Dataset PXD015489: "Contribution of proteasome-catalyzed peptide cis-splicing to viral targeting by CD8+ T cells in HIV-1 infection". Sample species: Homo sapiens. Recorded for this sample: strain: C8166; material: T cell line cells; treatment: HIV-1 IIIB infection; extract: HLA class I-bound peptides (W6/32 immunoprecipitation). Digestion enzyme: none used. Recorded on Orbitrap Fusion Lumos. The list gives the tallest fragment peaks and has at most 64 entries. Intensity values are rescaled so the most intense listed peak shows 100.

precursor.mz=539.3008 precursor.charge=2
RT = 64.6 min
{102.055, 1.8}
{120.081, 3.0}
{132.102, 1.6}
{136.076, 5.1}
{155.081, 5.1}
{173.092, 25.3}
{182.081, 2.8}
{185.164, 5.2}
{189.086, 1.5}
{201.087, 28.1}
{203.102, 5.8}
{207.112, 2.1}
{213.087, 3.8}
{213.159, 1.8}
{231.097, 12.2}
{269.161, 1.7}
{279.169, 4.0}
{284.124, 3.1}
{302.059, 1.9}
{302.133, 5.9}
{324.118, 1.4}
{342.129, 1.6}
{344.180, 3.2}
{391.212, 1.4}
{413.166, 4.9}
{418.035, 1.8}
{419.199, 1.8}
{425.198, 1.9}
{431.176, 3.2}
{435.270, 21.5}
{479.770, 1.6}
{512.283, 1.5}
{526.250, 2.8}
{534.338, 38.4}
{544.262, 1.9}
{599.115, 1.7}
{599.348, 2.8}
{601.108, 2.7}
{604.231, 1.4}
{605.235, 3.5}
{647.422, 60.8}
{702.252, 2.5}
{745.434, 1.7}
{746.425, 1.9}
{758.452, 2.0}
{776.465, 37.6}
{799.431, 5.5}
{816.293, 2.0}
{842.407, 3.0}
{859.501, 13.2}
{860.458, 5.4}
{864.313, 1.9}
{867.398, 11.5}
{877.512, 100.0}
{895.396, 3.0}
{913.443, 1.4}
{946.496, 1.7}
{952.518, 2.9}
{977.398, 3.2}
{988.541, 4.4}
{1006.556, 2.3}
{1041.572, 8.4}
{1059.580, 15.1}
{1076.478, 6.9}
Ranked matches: {"AETELVRFL": "confident"}
Formula: C49H80N12O15 | Backbone bonds with an ion: 8 of 8 | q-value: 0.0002
Explained peaks:
m/z 102.06: imm. E
m/z 120.08: imm. F
m/z 132.10: y1
m/z 173.09: a2
m/z 185.16: int(LV-CO)
m/z 201.09: b2
m/z 203.10: int(ET-CO)
m/z 213.09: int(ET-H2O)
m/z 213.16: int(LV)
m/z 231.10: int(ET)
m/z 279.17: y2
m/z 284.12: b3-H2O
m/z 302.13: b3
m/z 344.18: int(TEL)
m/z 391.21: b7-H2O 2+
m/z 413.17: b4-H2O
m/z 431.18: b4
m/z 435.27: y3
m/z 526.25: b5-H2O
m/z 534.34: y4
m/z 544.26: b5
m/z 647.42: y5
m/z 758.45: y6-H2O
m/z 776.47: y6
m/z 799.43: b7
m/z 859.50: y7-H2O
m/z 877.51: y7
m/z 946.50: b8
m/z 988.54: y8-H2O
m/z 1006.56: y8